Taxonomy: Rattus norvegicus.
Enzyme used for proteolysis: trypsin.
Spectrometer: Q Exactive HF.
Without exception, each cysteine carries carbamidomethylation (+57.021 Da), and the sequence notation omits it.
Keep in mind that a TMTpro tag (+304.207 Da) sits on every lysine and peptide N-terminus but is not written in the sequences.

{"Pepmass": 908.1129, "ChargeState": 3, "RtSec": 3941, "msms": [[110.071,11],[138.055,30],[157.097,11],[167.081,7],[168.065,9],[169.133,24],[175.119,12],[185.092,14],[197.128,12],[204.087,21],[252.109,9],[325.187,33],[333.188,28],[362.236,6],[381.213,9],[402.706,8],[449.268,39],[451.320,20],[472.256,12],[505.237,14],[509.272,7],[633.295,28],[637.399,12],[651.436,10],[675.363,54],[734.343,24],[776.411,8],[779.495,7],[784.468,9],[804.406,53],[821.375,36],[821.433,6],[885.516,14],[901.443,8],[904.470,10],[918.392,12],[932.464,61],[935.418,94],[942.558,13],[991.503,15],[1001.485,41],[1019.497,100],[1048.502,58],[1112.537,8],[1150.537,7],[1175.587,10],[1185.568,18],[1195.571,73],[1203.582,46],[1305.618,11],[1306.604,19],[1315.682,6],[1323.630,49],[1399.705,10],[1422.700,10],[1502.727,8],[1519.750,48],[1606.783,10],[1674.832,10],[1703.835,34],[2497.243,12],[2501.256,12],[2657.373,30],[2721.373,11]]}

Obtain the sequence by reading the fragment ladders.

The precursor at m/z 908.1129 with charge 3+ has a neutral mass of 2721.317 Da.

y ions, from the C-terminus, starting at water plus a proton (19.018):
y1 175.119: +156.101 = R
y3 333.188: +158.069 = tentatively A + S, or G + T, order unknown
y5 505.237: +172.049 = tentatively D + G, order unknown
y? 633.295: +128.058 = tentatively Q, or A + G, order unknown
y? 734.343: +101.048 = T
y? 821.375: +87.032 = S
y? 935.418: +114.043 = N
y? 1048.502: +113.084 = L/I
y? 1195.571: +147.069 = F
y? 1323.630: +128.059 = Q
y? 1422.700: +99.070 = V
y? 1519.750: +97.050 = P
y? 1606.783: +87.033 = S
y? 1703.835: +97.052 = P
Final y -> MH+: 1018.49 = a gap, not read here

We read the b series from the N-terminus, starting from a proton (1.007):
b1 362.236: +361.229 = G with the terminal +304.21
b2 449.268: +87.032 = S
b4 675.363: +226.095 = tentatively E + P, order unknown
b5 804.406: +129.043 = E
b6 932.464: +128.058 = Q
b7 1019.497: +87.033 = S
b9 1203.582: +184.085 = tentatively P + S, order unknown
b11 1399.705: +196.123 = tentatively P + V, order unknown
b13 1674.832: +275.127 = tentatively F + Q, order unknown

These steps get as far as GS[226.095 Da]EQSPSPVQFLNST[128.058 Da][172.049 Da][158.069 Da]R, leaving the gaps open. L = Leu or Ile.

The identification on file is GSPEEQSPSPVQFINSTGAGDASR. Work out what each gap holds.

226.095 = PE (calculated 226.095)
128.058 = GA (calculated 128.059)
172.049 = GD (calculated 172.048)
158.069 = AS (calculated 158.069)
Peptide mass: 2721.317 Da (calculated).

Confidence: 99%
Annotated peaks:
1019.497	b7
935.418	y10
1195.571	y12
932.464	b6
1048.502	y11
675.363	b4
804.406	b5
1323.630	y13
1519.750	y15
1203.582	b9
1001.485	b7-H2O
449.268	b2
821.375	y9
1703.835	y17
325.187	PVQ internal
633.295	y7
333.188	y3
734.343	y8
169.133	PV-CO internal
1306.604	y13-NH3
1185.568	b9-H2O
991.503	a7
185.092	SP internal
505.237	y5
472.256	PVQF internal
197.128	PV internal
175.119	y1
918.392	y10-NH3
1305.618	y13-H2O
157.097	SP-CO internal
1606.783	y16
1175.587	a9
1399.705	b11
1422.700	y14
904.470	a6
1674.832	b13
381.213	PSPV internal
776.411	a5
1502.727	y15-NH3
167.081	SP-H2O internal
509.272	PSPVQ internal
362.236	b1